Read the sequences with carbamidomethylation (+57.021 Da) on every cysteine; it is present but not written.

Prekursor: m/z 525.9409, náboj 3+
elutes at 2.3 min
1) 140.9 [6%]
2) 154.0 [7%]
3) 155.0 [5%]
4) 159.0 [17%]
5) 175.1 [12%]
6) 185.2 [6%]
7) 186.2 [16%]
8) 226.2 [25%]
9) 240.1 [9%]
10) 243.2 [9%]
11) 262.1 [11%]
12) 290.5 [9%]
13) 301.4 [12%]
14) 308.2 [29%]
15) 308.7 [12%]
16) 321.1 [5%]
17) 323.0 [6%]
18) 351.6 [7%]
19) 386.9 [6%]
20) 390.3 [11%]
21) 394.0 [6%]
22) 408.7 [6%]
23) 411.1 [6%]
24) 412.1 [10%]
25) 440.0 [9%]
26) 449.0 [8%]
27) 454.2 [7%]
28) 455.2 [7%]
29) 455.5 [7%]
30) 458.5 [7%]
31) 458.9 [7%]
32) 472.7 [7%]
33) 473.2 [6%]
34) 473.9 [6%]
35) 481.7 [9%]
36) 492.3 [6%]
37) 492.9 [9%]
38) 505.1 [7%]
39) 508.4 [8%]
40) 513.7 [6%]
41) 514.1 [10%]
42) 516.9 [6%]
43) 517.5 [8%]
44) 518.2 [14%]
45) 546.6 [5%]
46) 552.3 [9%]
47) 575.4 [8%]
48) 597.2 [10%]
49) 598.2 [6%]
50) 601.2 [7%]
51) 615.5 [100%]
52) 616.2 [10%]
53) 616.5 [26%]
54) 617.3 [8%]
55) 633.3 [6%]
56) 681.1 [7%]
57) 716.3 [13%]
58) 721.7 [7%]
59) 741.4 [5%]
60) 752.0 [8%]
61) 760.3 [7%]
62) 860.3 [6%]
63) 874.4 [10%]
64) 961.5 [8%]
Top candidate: TGGKEAASGTTPQKSR
Estimated probability: 99%
Molecular formula: C63H110N22O25 | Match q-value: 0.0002 | Protein's organism: Homo sapiens | Residues whose order the peaks leave open: T1-G2, K4-E5, A7-S8, G9-T10
Fragment annotation:
m/z 159.0: b2+
m/z 175.1: y1+
m/z 262.1: y2+
m/z 308.2: b7++ or y5++
m/z 351.6: b8++
m/z 390.3: y3+
m/z 473.2: b5+
m/z 516.9: y10++
m/z 518.2: y4+
m/z 552.3: y11++
m/z 597.2: b7-H2O+ or y5-H2O+
m/z 615.5: y5+
m/z 681.1: y13++
m/z 716.3: y6+
m/z 874.4: y8+

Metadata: The material is from Homo sapiens. Conditions of this sample: strain: U2OS; material: cell lysate immunoprecipitate; treatment: untreated control; antibody: control IgG; extract: immunoprecipitation, on-bead digestion. The protease used was trypsin. Instrument: Orbitrap Fusion Lumos (fragmentation by HCD). The fragment scans are low resolution (about ±0.5 m/z).